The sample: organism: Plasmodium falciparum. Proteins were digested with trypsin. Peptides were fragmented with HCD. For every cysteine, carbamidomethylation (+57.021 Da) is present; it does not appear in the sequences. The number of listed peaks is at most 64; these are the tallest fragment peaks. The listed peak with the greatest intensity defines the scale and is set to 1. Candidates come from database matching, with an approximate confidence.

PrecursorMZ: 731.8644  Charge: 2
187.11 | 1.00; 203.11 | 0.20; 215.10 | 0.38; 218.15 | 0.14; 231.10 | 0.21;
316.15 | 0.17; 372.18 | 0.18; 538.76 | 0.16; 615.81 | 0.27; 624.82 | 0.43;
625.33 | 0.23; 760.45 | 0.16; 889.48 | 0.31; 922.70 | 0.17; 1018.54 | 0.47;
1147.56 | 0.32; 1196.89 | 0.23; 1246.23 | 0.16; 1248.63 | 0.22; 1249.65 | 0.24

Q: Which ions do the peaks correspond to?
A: 187.11 (a2+), 1018.54 (y9+), 624.82 (y11++), 215.10 (b2+), 1147.56 (y10+), 889.48 (y8+), 615.81 (y11-H2O++), 1248.63 (y11+), 231.10 (int TE), 372.18 (int EEL), 316.15 (b3+), 760.45 (y7+), 218.15 (y2+)

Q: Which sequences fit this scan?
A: DVTEEELKTEAAK - 0.99

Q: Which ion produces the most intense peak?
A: The peak at m/z 187.11 belongs to a2+, i.e. the first 2 residues (DV), charge 1+, minus CO.

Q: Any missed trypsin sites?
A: 1 found, after K8.